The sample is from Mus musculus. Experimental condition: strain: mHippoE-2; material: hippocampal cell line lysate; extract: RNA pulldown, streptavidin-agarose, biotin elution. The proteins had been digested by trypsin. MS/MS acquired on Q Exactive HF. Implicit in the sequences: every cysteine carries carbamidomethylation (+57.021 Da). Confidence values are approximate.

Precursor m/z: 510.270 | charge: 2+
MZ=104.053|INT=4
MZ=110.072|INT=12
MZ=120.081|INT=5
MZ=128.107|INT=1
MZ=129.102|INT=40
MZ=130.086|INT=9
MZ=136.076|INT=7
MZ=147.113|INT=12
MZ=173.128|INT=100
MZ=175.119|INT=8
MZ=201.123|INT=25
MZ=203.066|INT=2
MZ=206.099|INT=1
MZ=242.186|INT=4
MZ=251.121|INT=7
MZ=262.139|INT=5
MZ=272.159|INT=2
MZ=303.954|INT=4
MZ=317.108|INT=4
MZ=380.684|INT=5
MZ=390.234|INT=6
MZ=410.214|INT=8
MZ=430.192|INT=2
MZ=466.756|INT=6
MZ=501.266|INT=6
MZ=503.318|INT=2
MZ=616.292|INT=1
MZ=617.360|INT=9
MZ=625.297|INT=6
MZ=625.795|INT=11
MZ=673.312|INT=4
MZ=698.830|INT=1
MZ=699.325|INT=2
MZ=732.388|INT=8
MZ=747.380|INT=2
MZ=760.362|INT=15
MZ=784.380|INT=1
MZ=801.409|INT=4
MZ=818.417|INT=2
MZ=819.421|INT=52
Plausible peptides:
1. SLSDNLKDK, 99%
Monoisotopic mass: 1018.5295 Da | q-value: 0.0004 | Observed mass: 1018.525 Da
Labelled peaks: 173.13 is a2; 819.42 is y7; 129.10 is y1-H2O; 201.12 is b2; 147.11 is y1; 130.09 is y1-NH3; 617.36 is y5; 410.21 is y7++; 732.39 is y6; 501.27 is p-H2O++; 390.23 is y3; 466.76 is y8++; 262.14 is y2; 317.11 is internal-SDN; 801.41 is y7-H2O; 242.19 is internal-LK; 430.19 is internal-LSDN; 503.32 is y4; 203.07 is internal-SD